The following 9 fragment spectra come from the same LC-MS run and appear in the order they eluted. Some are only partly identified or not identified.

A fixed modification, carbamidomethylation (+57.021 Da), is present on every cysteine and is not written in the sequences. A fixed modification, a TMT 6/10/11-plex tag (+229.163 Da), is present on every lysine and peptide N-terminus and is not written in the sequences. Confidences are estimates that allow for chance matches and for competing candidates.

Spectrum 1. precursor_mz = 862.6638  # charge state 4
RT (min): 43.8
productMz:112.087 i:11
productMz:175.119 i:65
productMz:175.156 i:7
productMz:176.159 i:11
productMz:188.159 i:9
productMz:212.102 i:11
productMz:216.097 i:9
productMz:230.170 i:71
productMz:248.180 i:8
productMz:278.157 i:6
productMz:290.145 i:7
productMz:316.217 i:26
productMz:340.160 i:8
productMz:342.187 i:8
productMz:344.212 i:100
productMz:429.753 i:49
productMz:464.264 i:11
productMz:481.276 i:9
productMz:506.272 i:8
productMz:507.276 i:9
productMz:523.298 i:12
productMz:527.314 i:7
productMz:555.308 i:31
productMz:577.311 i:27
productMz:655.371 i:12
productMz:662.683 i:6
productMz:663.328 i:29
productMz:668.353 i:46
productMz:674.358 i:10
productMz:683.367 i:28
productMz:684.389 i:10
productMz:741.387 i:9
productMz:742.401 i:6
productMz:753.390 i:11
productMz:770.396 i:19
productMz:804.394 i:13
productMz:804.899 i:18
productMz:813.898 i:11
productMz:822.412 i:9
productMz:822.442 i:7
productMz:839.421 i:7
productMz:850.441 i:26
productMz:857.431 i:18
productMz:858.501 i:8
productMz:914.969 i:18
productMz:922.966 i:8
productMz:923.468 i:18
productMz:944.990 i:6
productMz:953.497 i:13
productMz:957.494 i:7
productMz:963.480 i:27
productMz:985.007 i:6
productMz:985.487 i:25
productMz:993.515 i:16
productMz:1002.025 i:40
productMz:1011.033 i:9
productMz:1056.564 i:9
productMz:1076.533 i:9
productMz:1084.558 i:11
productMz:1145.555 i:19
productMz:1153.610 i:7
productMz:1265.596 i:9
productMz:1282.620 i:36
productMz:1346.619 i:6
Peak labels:
| m/z | ion |
|---|---|
| 175.12 | y1 |
| 290.15 | y2 |
| 858.50 | y5 |
| 429.75 | y5^2 |
| 344.21 | b1 |
| 555.31 | b3 |
| 683.37 | b4 |
| 770.40 | b5 |
| 857.43 | b6 |
| 985.49 | b7 |
| 1084.56 | b8 |
| 1346.62 | b10 |
| 464.26 | y6-H3PO4^2 |
| 1056.56 | y7-H3PO4 |
| 1153.61 | y8-H3PO4 |
| 577.31 | y8-H3PO4^2 |
| 953.50 | y15-H3PO4^2 |
| 1002.03 | y16-H3PO4^2 |
| 839.42 | b6-H2O |
| 1282.62 | b10-CH4SO |
| 316.22 | a1 |
| 527.31 | a3 |
| 655.37 | a4 |
| 742.40 | a5 |
| 957.49 | a7 |
| 212.10 | internal PN |
| 216.10 | internal QS |
| 340.16 | internal PNQ |
| 523.30 | internal PPTAR |
| 684.39 | internal PKND |
| 112.09 | R-NH3 immonium |
| 230.17 | tag ion |
Sequence: NPNQSSQVM[+15.9949]DPPTARPTEPES[+79.9663]PKNDR isolated at M+1 (high, 99%)
Monoisotopic mass: 3445.6339 Da

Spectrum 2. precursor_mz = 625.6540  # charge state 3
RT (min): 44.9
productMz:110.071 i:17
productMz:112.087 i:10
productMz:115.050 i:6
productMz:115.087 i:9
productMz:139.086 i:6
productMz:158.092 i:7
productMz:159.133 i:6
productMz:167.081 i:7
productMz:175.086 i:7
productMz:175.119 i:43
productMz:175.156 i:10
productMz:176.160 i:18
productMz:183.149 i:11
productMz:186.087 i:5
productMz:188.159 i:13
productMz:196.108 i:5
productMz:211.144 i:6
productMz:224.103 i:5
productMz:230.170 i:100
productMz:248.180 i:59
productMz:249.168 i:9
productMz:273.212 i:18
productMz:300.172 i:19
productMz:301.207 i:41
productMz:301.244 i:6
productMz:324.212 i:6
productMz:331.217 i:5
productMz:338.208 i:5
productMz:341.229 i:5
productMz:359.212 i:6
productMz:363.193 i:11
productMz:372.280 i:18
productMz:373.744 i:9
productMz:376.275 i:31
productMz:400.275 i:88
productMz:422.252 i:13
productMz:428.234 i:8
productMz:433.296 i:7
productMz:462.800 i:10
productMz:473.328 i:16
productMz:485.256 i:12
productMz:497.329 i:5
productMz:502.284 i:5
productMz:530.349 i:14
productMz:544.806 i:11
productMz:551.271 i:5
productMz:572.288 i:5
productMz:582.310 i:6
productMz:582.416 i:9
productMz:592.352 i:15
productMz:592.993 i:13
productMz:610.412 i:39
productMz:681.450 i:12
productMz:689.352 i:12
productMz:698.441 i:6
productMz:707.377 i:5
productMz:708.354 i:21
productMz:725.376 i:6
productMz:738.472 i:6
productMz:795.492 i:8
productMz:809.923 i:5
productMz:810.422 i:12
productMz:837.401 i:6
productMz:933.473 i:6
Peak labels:
| m/z | ion |
|---|---|
| 175.12 | y1 |
| 331.22 | y2 |
| 502.28 | y5 |
| 300.17 | y6^2 |
| 301.21 | b1 |
| 400.28 | b2 |
| 497.33 | b3 |
| 610.41 | b4 |
| 681.45 | b5 |
| 738.47 | b6 |
| 795.49 | b7 |
| 158.09 | y1-NH3 |
| 428.23 | y4-NH3 |
| 485.26 | y5-NH3 |
| 582.31 | y6-NH3 |
| 725.38 | y8-H3PO4 |
| 363.19 | y8-H3PO4^2 |
| 689.35 | y15-H3PO4^2 |
| 273.21 | a1 |
| 372.28 | a2 |
| 582.42 | a4 |
| 592.99 | p-H3PO4^3 |
| 115.05 | internal GG |
| 183.15 | internal PL-CO |
| 186.09 | internal GQ |
| 211.14 | internal PL |
| 112.09 | R-NH3 immonium |
| 230.17 | tag ion |
Sequence: AVPLAGGQEGS[+79.9663]PGGGRR (high, 99%)
Monoisotopic mass: 1873.9363 Da
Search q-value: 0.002
Cleavage: one end was not made by the enzyme

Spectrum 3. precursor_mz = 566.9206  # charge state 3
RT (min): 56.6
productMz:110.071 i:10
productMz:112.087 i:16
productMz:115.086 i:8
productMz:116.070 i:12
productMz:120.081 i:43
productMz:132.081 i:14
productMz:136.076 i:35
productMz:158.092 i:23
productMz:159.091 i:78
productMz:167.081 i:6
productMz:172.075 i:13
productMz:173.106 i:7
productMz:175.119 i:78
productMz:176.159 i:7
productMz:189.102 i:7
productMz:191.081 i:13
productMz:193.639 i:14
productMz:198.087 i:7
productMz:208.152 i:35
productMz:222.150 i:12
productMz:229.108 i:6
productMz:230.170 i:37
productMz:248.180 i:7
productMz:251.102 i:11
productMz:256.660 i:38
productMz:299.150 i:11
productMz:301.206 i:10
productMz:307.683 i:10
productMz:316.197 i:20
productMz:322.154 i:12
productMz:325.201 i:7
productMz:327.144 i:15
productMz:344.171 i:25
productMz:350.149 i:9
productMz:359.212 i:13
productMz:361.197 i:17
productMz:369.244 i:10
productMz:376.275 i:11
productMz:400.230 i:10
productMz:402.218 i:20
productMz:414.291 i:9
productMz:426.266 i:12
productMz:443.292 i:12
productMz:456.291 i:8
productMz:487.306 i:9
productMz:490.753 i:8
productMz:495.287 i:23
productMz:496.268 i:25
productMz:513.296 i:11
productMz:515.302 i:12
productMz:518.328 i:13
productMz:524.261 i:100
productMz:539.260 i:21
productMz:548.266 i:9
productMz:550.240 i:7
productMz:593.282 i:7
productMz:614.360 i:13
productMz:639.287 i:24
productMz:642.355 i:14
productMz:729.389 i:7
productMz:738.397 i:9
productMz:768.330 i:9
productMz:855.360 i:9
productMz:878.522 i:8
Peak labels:
| m/z | ion |
|---|---|
| 175.12 | y1 |
| 361.20 | y2 |
| 193.64 | b1^2 |
| 443.29 | b2 |
| 222.15 | b2^2 |
| 490.75 | b7^2 |
| 548.27 | b8^2 |
| 158.09 | y1-NH3 |
| 344.17 | y2-NH3 |
| 426.27 | b2-NH3 |
| 513.30 | b3-NH3 |
| 256.66 | b3-H2O^2 |
| 539.26 | b8-H2O^2 |
| 112.09 | R-NH3 immonium |
| 120.08 | F immonium |
| 136.08 | Y immonium |
| 159.09 | W immonium |
| 230.17 | tag ion |
Sequence: RGSFSSEN[+0.9840]Y[+79.9663]WR (very low, 15%); RGS[+79.9663]FSSENYWR isolated at M+1 (very low, 10%)

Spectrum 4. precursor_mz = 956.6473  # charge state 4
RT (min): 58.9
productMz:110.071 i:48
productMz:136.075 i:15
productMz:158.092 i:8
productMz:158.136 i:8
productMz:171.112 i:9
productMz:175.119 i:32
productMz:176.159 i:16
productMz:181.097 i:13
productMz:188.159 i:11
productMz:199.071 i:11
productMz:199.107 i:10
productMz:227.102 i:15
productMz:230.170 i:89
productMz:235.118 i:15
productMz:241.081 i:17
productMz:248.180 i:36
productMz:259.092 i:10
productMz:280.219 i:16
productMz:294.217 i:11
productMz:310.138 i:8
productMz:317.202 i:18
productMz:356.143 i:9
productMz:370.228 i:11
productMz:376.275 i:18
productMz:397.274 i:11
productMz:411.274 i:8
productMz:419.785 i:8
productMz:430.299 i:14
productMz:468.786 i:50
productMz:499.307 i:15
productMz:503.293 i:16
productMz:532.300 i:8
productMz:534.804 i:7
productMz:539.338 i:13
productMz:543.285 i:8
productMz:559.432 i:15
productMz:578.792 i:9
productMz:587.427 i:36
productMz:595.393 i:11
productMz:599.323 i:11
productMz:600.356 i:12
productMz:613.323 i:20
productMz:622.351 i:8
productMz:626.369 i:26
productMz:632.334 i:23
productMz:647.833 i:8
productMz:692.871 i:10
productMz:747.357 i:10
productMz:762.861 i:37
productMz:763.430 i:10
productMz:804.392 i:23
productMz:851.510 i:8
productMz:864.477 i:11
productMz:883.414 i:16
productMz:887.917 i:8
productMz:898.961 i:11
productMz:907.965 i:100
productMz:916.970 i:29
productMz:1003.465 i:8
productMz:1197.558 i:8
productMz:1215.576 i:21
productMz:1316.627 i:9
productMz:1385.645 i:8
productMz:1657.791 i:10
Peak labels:
| m/z | ion |
|---|---|
| 175.12 | y1 |
| 503.29 | y4 |
| 632.33 | y5 |
| 747.36 | y6 |
| 762.86 | y12^2 |
| 587.43 | b1 |
| 294.22 | b1^2 |
| 411.27 | b3^2 |
| 468.79 | b4^2 |
| 613.32 | b6^2 |
| 158.09 | y1-NH3 |
| 1197.56 | y10-NH3 |
| 647.83 | b7-H3PO4^2 |
| 559.43 | a1 |
| 110.07 | H immonium |
| 136.08 | Y immonium |
| 230.17 | tag ion |
Sequence: KPHDCES[+79.9663]S[+79.9663]TVS[+79.9663]EEDYFSSHRDELQSR (very low, 35%); KPHDCES[+79.9663]S[+79.9663]T[+79.9663]VSEEDYFSSHRDELQSR (very low, 25%); KPHDCES[+79.9663]ST[+79.9663]VS[+79.9663]EEDYFSSHRDELQSR (very low, 20%)

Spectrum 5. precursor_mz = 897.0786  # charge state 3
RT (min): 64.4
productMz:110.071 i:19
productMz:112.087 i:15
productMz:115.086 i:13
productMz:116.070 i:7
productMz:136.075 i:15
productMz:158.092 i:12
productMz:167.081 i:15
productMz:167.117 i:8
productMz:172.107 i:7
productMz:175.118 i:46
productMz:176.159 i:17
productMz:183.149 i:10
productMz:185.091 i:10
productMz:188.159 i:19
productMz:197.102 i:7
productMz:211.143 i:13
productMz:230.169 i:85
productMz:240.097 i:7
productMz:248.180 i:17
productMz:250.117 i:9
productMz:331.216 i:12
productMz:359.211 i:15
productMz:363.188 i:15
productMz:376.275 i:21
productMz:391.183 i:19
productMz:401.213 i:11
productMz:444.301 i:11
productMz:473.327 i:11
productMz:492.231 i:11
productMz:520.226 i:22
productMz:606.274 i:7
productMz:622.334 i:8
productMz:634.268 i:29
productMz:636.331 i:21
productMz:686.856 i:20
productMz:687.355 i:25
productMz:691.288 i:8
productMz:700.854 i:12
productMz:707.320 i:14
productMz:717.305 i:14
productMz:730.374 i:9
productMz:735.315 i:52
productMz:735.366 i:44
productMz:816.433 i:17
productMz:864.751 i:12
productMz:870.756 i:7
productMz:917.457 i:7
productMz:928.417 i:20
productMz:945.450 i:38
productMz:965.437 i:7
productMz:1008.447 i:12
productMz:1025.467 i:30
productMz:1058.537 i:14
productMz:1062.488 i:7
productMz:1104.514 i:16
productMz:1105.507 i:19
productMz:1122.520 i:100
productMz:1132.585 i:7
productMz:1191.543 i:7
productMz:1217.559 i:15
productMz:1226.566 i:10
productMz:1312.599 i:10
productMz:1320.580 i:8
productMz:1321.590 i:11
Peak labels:
| m/z | ion |
|---|---|
| 175.12 | y1 |
| 928.42 | y8 |
| 1025.47 | y9 |
| 1122.52 | y10 |
| 634.27 | b3 |
| 1105.51 | b17^2 |
| 158.09 | y1-NH3 |
| 1008.45 | y9-NH3 |
| 1104.51 | y10-H2O |
| 1191.54 | y11-H2O |
| 1320.58 | y12-H2O |
| 717.31 | b4-H3PO4 |
| 735.37 | b11-H3PO4^2 |
| 606.27 | a3 |
| 112.09 | R-NH3 immonium |
| 136.08 | Y immonium |
| 230.17 | tag ion |
| 1321.59 | y12-H2O 13C |
Sequence: CEN[+0.9840]T[+79.9663]PLIGRESPPPSYTSSMR (fairly high, 90%)
Monoisotopic mass: 2688.2128 Da

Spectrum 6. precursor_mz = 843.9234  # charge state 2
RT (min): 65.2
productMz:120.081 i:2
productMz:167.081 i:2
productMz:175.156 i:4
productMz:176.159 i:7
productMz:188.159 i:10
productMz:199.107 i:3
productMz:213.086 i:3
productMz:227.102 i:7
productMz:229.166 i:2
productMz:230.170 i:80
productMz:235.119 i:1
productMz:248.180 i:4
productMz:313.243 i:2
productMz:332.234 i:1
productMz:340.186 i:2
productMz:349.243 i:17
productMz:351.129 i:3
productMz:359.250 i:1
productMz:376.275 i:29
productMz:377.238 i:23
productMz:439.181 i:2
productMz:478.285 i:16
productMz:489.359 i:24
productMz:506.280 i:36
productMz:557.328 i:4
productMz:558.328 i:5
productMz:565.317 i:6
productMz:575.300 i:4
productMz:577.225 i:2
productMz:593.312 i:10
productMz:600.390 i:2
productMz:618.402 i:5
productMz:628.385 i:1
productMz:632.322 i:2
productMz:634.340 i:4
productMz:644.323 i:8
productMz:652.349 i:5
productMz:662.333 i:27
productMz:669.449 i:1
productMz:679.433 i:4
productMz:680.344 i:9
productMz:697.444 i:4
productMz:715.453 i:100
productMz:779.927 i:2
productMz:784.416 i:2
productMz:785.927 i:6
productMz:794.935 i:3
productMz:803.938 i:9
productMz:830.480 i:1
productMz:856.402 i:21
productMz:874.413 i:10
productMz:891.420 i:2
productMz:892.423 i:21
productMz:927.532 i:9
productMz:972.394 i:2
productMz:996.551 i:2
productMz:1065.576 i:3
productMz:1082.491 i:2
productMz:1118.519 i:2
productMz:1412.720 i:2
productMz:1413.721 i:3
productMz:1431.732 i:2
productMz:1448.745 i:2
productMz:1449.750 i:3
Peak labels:
| m/z | ion |
|---|---|
| 376.28 | y1 |
| 489.36 | y2 |
| 618.40 | y3 |
| 715.45 | y4 |
| 830.48 | y5 |
| 927.53 | y6 |
| 377.24 | b1 |
| 506.28 | b2 |
| 593.31 | b3 |
| 972.39 | b6 |
| 359.25 | y1-NH3 |
| 600.39 | y3-H2O |
| 697.44 | y4-H2O |
| 996.55 | y7-H3PO4 |
| 575.30 | b3-H2O |
| 662.33 | b4-H3PO4 |
| 874.41 | b6-H3PO4 |
| 349.24 | a1 |
| 478.29 | a2 |
| 565.32 | a3 |
| 794.94 | p-H3PO4^2 |
| 199.11 | internal PE-CO |
| 213.09 | internal PD |
| 227.10 | internal PE |
| 340.19 | internal PEL |
| 439.18 | internal PDPE |
| 120.08 | F immonium |
| 230.17 | tag ion |
Sequence: FESS[+79.9663]PDPELK (high, 99%)
Monoisotopic mass: 1685.8319 Da
Cleavage: one end was not made by the enzyme

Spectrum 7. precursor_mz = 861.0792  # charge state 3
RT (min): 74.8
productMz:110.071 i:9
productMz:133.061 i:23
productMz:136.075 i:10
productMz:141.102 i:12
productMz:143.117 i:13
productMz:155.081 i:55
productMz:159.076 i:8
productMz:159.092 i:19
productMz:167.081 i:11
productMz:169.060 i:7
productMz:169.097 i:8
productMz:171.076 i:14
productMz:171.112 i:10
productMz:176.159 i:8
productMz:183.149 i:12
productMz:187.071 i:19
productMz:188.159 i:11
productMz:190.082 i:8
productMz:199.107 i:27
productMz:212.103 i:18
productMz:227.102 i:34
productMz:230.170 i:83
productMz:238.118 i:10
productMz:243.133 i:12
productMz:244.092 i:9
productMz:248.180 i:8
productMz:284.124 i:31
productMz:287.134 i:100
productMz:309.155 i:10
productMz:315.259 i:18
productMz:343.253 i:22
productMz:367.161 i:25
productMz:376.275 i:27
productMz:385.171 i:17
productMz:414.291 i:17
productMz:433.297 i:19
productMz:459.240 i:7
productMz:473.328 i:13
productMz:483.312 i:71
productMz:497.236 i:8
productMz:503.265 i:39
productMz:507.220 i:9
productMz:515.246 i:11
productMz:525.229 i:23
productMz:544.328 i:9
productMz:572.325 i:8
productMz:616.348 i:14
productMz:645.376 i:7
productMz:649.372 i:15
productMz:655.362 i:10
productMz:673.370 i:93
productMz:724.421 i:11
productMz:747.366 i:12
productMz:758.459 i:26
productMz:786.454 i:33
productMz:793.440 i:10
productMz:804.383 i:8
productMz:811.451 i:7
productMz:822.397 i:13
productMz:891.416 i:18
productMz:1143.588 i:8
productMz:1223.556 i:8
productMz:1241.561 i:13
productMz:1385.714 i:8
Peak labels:
| m/z | ion |
|---|---|
| 133.06 | y2 |
| 190.08 | y3 |
| 287.13 | y4 |
| 343.25 | b1 |
| 414.29 | b2 |
| 822.40 | b6 |
| 1241.56 | b11 |
| 483.31 | b3-H3PO4 |
| 747.37 | b5-H2O |
| 724.42 | b6-H3PO4 |
| 804.38 | b6-H2O |
| 811.45 | b7-H3PO4 |
| 891.42 | b7-H2O |
| 1143.59 | b11-H3PO4 |
| 1223.56 | b11-H2O |
| 1385.71 | b13-H3PO4 |
| 315.26 | a1 |
| 212.10 | internal PGG |
| 284.12 | internal PEG |
| 385.17 | internal PEGT |
| 230.17 | tag ion |
Sequence: LAS[+79.9663]PSGSTSSGLEVVAPEGTSAPGGG (fairly high, 90%)
Monoisotopic mass: 2580.2159 Da
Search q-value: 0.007
Cleavage: one end was not made by the enzyme

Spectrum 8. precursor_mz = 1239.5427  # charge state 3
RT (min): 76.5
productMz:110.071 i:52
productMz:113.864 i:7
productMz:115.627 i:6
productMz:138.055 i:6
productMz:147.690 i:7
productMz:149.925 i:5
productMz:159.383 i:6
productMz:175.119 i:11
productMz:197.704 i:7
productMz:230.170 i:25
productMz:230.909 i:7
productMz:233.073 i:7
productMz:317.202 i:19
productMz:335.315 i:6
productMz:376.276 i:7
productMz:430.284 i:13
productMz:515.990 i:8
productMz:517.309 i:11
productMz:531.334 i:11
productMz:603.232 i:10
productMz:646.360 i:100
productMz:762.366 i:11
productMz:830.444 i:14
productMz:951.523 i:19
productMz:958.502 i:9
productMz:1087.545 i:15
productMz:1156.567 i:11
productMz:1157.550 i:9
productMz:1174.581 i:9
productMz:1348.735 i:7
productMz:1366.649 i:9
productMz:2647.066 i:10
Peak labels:
| m/z | ion |
|---|---|
| 175.12 | y1 |
| 517.31 | y5 |
| 951.52 | y9 |
| 317.20 | b1 |
| 430.28 | b2 |
| 531.33 | b3 |
| 646.36 | b4 |
| 830.44 | b6 |
| 958.50 | b7 |
| 1087.55 | b8 |
| 1174.58 | b9 |
| 1156.57 | b9-H2O |
| 1157.55 | b9-NH3 |
| 762.37 | b12-H3PO4^2 |
| 110.07 | H immonium |
| 230.17 | tag ion |
Sequence: SLTDPSQESHT[+79.9663]EAISDAETS[+79.9663]SSDISFSGIATR isolated at M+1 (very low, 15%); SLTDPSQESHT[+79.9663]EAISDAETSS[+79.9663]SDISFSGIATR isolated at M+1 (very low, 15%); SLTDPSQESHT[+79.9663]EAISDAETSSS[+79.9663]DISFSGIATR isolated at M+1 (very low, 15%); SLTDPSQESHT[+79.9663]EAIS[+79.9663]DAETSSSDISFSGIATR isolated at M+1 (very low, 10%)

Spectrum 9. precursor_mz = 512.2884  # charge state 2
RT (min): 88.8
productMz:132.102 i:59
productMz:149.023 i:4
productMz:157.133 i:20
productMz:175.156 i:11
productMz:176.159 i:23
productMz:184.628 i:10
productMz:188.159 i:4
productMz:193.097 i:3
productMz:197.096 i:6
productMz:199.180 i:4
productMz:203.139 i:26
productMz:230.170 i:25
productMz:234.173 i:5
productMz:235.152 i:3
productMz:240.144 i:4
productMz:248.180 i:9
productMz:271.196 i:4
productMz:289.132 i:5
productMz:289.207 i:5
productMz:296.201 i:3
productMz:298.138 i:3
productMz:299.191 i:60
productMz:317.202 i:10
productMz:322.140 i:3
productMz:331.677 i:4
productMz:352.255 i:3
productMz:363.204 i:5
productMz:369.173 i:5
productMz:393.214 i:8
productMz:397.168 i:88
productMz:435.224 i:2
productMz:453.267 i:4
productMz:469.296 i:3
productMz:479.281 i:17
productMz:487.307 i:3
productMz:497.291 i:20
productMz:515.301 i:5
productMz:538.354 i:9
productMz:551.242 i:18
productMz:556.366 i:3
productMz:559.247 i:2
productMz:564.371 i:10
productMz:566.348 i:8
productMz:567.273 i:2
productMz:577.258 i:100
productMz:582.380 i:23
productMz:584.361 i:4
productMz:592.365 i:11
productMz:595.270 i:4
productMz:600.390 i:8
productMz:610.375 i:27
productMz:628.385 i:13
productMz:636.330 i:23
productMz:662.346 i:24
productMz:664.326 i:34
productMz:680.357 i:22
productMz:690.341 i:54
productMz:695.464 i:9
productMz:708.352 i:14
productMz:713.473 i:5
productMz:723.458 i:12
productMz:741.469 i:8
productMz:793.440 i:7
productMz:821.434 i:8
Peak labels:
| m/z | ion |
|---|---|
| 132.10 | y1 |
| 203.14 | y2 |
| 397.17 | b1 |
| 595.27 | b3 |
| 708.35 | b4 |
| 821.43 | b5 |
| 497.29 | b3-H3PO4 |
| 577.26 | b3-H2O |
| 610.38 | b4-H3PO4 |
| 690.34 | b4-H2O |
| 723.46 | b5-H3PO4 |
| 369.17 | a1 |
| 567.27 | a3 |
| 680.36 | a4 |
| 793.44 | a5 |
| 230.17 | tag ion |
Sequence: S[+79.9663]PTLLAL (high, 99%)
Monoisotopic mass: 1022.5616 Da
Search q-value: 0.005
Cleavage: one end was not made by the enzyme

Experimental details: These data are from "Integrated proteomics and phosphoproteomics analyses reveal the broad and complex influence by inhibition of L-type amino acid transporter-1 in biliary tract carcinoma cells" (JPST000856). Sample source (organism): Homo sapiens. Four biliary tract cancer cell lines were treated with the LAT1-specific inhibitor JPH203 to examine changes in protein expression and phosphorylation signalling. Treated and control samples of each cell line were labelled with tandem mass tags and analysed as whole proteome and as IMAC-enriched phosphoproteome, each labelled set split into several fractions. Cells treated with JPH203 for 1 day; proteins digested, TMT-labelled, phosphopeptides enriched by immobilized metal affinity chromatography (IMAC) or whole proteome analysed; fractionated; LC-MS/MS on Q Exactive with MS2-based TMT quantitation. Recorded for this sample: strain: KKU-100; material: biliary tract cancer cells; extract: IMAC phosphopeptide enrichment. Proteins were cut into peptides with trypsin. The instrument used was Q Exactive.